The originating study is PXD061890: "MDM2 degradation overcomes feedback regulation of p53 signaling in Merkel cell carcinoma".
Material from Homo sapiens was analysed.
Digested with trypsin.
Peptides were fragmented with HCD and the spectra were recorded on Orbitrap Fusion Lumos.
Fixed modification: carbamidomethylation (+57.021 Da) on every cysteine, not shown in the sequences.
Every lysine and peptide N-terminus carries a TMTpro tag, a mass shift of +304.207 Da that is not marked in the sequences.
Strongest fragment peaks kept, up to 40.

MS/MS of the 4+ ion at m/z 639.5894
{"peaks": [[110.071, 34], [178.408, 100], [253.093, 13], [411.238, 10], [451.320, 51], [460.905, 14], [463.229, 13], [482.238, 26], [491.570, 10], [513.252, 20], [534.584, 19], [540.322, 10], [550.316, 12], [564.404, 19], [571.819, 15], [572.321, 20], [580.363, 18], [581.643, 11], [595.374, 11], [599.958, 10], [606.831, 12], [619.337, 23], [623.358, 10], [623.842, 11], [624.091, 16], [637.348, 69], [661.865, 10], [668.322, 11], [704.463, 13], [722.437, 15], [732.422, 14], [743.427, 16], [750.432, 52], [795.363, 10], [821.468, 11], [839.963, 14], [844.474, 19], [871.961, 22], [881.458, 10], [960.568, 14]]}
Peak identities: y1 = 451.320, y2 = 564.404, b3 = 550.316, b4 = 637.348, b5 = 750.432, b7 = 960.568, b9 2+ = 606.831, y4-CH4SO = 704.463, b4-H2O = 619.337, b5-H2O = 732.422, a5 = 722.437, internal PLHD = 463.229, H immonium = 110.071
Best candidate: SGTSIPLHDHPGM(ox)HGM(ox)LK - 90%
Modified residues: oxidation on M13 and oxidation on M16
Monoisotopic mass: 2554.3281 Da
Precursor mass error: +0.1 ppm
Explained intensity: 42%
Cleavages seen: 7 of 17
Protein: 2-aminoethanethiol dioxygenase (ADO, Q96SZ5)
Species: Homo sapiens
Precursor neutral mass: 2554.328 Da